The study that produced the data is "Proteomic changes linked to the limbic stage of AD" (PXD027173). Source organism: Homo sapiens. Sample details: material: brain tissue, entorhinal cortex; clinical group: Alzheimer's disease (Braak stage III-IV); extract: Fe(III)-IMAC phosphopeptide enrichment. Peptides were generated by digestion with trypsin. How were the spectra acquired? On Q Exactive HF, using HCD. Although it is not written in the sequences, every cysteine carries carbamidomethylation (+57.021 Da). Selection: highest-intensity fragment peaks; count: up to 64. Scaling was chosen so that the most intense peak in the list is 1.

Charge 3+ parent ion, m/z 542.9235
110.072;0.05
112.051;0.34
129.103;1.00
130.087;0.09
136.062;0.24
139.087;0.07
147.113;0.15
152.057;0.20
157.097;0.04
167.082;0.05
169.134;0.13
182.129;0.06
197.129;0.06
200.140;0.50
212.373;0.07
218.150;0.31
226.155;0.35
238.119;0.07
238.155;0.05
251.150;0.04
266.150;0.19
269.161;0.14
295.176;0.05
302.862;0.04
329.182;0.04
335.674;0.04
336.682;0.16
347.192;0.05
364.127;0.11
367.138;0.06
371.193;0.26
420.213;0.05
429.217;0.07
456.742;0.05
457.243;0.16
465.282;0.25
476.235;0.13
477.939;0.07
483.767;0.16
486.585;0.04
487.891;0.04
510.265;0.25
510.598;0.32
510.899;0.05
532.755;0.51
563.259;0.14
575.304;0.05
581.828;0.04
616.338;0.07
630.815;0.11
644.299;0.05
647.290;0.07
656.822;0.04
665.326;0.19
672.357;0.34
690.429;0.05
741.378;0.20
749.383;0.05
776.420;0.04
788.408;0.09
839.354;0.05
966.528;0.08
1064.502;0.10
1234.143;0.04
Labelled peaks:
* 147.113 = y1 +K
* 218.150 = y2 +A
* 347.192 = y3 +E
* 476.235 = y4 +E
* 575.304 = y5 +V
* 672.357 = y6 +P
* 336.682 = y6++
* 839.354 = y7 +S(ph)
* 1064.502 = y9 +PK
* 532.755 = y9++
* 630.815 = y11++ +PV
* 200.140 = b2 +AK
* 367.138 = b3 +S(ph)
* 563.259 = b5 +PV
* 788.408 = b7 +PK
* 129.103 = y1-H2O
* 130.087 = y1-NH3
* 329.182 = y3-H2O
* 741.378 = y7-H3PO4
* 371.193 = y7-H3PO4++
* 966.528 = y9-H3PO4
* 483.767 = y9-H3PO4++
* 581.828 = y11-H3PO4++
* 665.326 = y12-H3PO4++
* 182.129 = b2-H2O
* 269.161 = b3-H3PO4
* 465.282 = b5-H3PO4
* 690.429 = b7-H3PO4
* 429.217 = b8-H3PO4++
* 510.265 = parent-H3PO4+++
* 169.134 = int(PV-CO)
* 197.129 = int(PV)
* 226.155 = int(PK)
* 364.127 = int(S(ph)PV)
* 510.598 = parent-H3PO4+++ isotope
Best match: AKS(ph)PVPKS(ph)PVEEAK
Probability correct: 0.99
Other possibilities: none found
Formula: C65H113N17O27P2
Precursor mass error: +1.2 ppm
Matched intensity: 74%
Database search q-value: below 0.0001
Source protein: Neurofilament medium polypeptide (NEFM, P07197)
Location: 678-691
Protein's organism: Homo sapiens
Neutral mass: 1625.749 Da